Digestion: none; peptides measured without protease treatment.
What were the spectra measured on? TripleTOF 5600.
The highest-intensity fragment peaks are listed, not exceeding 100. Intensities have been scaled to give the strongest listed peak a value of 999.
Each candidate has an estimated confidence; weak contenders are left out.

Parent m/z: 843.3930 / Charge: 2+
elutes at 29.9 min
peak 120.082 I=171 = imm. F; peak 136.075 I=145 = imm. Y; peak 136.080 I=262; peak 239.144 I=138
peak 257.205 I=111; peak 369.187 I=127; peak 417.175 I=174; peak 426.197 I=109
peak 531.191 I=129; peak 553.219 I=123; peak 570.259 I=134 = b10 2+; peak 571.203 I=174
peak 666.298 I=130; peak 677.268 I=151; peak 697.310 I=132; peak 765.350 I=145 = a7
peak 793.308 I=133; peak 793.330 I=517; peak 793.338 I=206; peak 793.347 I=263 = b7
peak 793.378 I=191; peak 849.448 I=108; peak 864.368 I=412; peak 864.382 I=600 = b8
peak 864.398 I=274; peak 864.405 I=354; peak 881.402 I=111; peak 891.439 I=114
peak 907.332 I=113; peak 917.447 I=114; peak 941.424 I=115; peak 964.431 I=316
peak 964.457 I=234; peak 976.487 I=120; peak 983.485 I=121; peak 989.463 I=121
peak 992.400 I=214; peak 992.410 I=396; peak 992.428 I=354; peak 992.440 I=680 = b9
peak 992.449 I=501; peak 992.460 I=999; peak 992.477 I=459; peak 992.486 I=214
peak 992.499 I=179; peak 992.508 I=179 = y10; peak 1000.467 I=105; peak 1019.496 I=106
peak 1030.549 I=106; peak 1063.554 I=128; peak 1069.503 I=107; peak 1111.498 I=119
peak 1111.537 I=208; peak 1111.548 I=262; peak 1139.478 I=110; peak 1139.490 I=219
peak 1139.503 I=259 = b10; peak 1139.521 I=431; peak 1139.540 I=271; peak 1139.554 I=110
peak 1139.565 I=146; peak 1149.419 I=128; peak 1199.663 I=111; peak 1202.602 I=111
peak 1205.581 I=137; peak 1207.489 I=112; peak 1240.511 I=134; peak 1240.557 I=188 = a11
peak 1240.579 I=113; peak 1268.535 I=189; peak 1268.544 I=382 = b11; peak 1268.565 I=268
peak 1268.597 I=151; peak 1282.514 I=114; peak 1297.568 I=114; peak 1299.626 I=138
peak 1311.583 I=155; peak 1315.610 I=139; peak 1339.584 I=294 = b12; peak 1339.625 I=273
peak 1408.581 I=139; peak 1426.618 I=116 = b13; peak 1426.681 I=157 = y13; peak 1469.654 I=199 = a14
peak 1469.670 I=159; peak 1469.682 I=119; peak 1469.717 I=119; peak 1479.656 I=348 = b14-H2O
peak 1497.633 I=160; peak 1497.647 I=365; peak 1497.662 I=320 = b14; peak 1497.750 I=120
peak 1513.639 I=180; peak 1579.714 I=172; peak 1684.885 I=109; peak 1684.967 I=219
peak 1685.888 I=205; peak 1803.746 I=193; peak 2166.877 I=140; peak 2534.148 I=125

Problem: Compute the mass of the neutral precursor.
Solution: 1684.771 Da = 2 × (m/z − 1.00728).

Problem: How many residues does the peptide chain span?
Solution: Length: 16 residues.

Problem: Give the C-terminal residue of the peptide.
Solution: Residue: glycine (G).

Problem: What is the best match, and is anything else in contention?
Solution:
* DSGRDYVAQFEASALG [0.99]

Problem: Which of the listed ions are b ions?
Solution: b7, b8, b9, b10, b11, b12, b13 and b14.

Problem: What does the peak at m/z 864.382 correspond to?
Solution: The peak at m/z 864.382 comes from b8, that is, the first 8 residues (DSGRDYVA), charge 1+.

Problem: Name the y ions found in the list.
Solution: y10 and y13.